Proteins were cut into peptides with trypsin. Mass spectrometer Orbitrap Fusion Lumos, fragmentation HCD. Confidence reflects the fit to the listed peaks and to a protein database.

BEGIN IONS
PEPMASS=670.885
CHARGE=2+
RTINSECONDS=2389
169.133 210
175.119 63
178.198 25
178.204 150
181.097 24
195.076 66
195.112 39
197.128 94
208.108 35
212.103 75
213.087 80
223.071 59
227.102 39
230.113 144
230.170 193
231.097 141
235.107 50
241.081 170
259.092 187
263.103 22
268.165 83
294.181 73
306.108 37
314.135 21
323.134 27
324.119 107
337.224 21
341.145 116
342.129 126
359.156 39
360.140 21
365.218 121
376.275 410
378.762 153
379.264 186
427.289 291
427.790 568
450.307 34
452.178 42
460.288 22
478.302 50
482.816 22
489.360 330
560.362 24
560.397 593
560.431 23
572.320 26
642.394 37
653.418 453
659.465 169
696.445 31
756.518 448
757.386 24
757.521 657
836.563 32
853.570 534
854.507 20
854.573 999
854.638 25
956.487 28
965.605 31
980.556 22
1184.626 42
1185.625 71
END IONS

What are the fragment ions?
376.275: y1; 489.360: y2; 560.397: y3; 659.465: y4; 756.518: y5; 378.762: y5^2+; 853.570: y6; 427.289: y6^2+; 259.092: b2; 360.140: b3; 241.081: b2-18; 342.129: b3-18; 231.097: a2; 268.165: int PVA; 294.181: int PPV; 341.145: int ETQ-18; 359.156: int ETQ; 365.218: int PPVA; 478.302: int PPVAL; 230.170: cleaved tag

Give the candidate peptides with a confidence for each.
{"EETQPPVALK(+229.16)": "99%"}

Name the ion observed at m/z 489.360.
m/z 489.360 is due to y2, that is, the last 2 residues (LK), charge 1+.